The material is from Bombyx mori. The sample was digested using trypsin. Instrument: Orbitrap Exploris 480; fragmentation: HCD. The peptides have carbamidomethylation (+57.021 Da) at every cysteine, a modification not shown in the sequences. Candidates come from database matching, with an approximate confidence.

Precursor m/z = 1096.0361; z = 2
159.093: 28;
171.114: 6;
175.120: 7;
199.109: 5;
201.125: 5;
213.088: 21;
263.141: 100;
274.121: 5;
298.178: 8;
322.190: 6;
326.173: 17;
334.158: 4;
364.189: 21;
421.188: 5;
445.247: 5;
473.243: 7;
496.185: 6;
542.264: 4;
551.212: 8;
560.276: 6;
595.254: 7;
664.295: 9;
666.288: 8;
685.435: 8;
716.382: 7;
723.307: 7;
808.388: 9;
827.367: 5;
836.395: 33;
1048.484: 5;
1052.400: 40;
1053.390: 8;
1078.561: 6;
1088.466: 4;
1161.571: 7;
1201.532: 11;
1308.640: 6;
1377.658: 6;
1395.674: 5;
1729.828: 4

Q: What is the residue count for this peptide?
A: A total of 20 residues.

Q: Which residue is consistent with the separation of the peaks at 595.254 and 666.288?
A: It works out to 71.034, which fits alanine (A) (residue mass 71.037).

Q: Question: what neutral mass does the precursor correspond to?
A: The m/z less the proton mass (1.00728), all multiplied by 2, is 2190.058 Da.

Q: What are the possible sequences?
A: {"GHDGEVAGLPDIFSWFVTPF": "almost certain, 99%"}

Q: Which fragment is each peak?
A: 263.141: y_2, 364.189: y_3, 496.185: b_5, 595.254: b_6, 666.288: b_7, 723.307: b_8, 836.395: b_9, 1048.484: b_11, 1161.571: b_12, 1308.640: b_13, 1395.674: b_14, 445.247: y_4-H2O, 1377.658: b_14-H2O, 171.114: internal VA, 199.109: internal TP, 201.125: internal VT, 213.088: internal PD, 274.121: internal SW, 298.178: internal VTP, 326.173: internal LPD, 334.158: internal WF, 473.243: internal PDIF, 560.276: internal PDIFS, 159.093: immonium W

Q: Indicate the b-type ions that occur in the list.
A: b5, b6, b7, b8, b9, b11, b12, b13 and b14.

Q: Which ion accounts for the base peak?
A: The ion observed at m/z 263.141 is y_2. It represents the last 2 residues (PF), charge 1+.

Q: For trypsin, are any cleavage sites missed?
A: No missed sites.

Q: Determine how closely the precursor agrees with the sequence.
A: Theoretical m/z 1096.0284; mass error +7.0 ppm.